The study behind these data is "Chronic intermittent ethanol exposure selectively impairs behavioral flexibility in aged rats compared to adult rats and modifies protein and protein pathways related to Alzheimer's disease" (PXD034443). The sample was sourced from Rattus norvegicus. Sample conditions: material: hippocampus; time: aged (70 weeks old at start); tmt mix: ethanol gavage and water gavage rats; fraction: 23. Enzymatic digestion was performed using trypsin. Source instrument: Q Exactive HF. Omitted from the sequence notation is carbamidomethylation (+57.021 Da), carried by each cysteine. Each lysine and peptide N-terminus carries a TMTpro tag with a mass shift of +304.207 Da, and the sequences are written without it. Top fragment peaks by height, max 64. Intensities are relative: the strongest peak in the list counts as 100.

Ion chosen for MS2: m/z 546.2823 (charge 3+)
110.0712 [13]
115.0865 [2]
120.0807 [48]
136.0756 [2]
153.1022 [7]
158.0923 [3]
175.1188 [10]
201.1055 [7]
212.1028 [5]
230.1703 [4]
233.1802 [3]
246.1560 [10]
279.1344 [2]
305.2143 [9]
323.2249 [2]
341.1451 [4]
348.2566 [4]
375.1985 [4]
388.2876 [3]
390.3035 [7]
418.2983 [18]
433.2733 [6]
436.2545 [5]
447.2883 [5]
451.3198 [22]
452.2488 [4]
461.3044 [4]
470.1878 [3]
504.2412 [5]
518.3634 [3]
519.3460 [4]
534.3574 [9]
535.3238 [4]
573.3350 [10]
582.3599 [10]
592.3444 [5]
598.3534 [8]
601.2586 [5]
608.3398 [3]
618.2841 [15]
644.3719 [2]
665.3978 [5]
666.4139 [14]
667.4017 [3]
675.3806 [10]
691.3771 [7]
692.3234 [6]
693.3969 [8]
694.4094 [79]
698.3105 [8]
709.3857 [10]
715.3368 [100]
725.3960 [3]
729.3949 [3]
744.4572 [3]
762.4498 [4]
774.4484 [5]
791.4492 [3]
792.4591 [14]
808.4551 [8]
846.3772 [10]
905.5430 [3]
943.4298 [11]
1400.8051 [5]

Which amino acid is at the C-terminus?
R = arginine.

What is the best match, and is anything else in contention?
{"IEFPMPNEEAR": "99%"}

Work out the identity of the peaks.
120.0807 immonium F
158.0923 y1-NH3
175.1188 y1
212.1028 PN internal
246.1560 y2
305.2143 intact tag
341.1451 PNE internal
375.1985 y3
390.3035 a1
418.2983 b1
470.1878 PNEE internal
504.2412 y4
519.3460 a2
601.2586 y5-NH3
618.2841 y5
666.4139 a3
694.4094 b3
698.3105 y6-NH3
715.3368 y6
846.3772 y7
943.4298 y8

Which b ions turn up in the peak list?
b1 and b3.

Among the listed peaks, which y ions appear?
y1, y2, y3, y4, y5, y6, y7 and y8.